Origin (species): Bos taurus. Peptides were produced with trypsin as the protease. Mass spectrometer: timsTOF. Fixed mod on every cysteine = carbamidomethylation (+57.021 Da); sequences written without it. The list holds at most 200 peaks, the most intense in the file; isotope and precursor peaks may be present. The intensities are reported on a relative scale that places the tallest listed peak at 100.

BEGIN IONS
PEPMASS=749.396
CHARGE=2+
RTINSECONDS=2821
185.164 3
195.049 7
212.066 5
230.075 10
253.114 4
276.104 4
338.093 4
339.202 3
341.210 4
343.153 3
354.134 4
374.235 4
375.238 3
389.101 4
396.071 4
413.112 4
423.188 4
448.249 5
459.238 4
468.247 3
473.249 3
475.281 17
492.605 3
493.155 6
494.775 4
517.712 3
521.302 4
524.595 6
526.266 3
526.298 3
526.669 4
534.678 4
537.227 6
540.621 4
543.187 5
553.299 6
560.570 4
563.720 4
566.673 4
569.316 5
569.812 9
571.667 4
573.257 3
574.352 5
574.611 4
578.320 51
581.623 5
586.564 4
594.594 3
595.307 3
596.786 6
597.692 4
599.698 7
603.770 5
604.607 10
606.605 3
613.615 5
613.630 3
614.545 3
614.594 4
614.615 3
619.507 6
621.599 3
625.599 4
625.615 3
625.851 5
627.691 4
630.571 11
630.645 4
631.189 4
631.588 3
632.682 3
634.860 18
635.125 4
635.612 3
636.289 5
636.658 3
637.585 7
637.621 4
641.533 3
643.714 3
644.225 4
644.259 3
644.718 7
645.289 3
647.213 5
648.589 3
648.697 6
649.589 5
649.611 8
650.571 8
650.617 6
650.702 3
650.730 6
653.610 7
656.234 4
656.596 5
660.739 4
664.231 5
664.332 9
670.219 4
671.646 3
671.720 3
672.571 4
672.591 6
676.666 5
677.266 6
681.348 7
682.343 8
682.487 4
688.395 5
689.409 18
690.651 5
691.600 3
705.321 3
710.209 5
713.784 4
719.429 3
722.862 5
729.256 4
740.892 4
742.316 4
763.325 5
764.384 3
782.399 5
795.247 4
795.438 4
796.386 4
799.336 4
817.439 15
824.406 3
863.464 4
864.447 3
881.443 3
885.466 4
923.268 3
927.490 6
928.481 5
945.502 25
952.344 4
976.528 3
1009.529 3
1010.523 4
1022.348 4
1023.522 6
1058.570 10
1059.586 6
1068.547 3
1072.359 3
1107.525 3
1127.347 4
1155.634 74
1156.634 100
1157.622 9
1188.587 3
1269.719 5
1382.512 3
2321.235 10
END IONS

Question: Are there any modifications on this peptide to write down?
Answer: None to report.

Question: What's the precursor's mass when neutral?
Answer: The m/z less the proton mass (1.00728), all multiplied by 2, is 1496.777 Da.

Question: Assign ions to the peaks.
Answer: 374.235 -> y3 +VQK, 475.281 -> y4 +T, 574.352 -> y5 +V, 688.395 -> y6 +N, 817.439 -> y7 +E, 945.502 -> y8 +Q, 473.249 -> y8^2+, 1058.570 -> y9 +L, 1155.634 -> y10 +P, 578.320 -> y10^2+, 634.860 -> y11^2+ +L, 230.075 -> b2 +DN, 343.153 -> b3 +L, 553.299 -> b5 +PL, 681.348 -> b6 +Q, 1023.522 -> b9 +ENV, 927.490 -> y8-H2O, 928.481 -> y8-NH3, 569.316 -> y10-H2O^2+, 569.812 -> y10-NH3^2+, 625.851 -> y11-H2O^2+, 212.066 -> b2-H2O, 423.188 -> b4-NH3, 664.332 -> b6-NH3, 1107.525 -> b10-NH3, 740.892 -> parent-NH3^2+, 339.202 -> int. PLQ, 1156.634 -> y10 isotope

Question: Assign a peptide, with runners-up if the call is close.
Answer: DNLPLQENVTVQK
P(correct): 99%

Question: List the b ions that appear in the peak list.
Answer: b2, b3, b5, b6 and b9.

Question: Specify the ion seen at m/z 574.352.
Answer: m/z 574.352 corresponds to y5, i.e. the last 5 residues (VTVQK), charge 1+.

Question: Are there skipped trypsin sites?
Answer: Zero missed sites.